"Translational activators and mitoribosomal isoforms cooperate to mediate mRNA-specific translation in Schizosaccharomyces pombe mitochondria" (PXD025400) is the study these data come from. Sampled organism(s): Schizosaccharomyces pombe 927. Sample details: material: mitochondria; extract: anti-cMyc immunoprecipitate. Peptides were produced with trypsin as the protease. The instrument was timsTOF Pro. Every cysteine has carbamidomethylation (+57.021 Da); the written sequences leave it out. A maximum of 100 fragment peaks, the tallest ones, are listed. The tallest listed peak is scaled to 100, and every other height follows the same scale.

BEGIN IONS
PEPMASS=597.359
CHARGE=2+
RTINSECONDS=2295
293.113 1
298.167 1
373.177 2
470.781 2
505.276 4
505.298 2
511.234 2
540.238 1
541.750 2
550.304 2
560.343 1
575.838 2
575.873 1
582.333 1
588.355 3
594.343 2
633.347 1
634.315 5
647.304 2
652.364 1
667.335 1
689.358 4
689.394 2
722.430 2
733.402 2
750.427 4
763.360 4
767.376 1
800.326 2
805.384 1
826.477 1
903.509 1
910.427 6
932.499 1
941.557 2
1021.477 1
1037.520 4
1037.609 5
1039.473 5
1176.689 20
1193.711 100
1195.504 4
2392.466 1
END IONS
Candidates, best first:
1. RPPQATVVIGR | probable, 90%
Formula: C52H92N18O14
Matched intensity: 57%
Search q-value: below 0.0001
Protein match: Uncharacterized J domain-containing protein C63.03 (SPCC63.03, Q9Y7T0)
Species: Schizosaccharomyces pombe
Measured neutral mass: 1192.703 Da
Stretches of unproven order: P3-A5, T6-V7, V8-R11
Annotation: y9^2 470.781; b5 550.304; parent-H2O^2 588.355; b6-H2O 633.347; a7 722.430; b7-NH3 733.402; b7 750.427; y8-NH3 826.477; y10 1037.609; parent 1193.711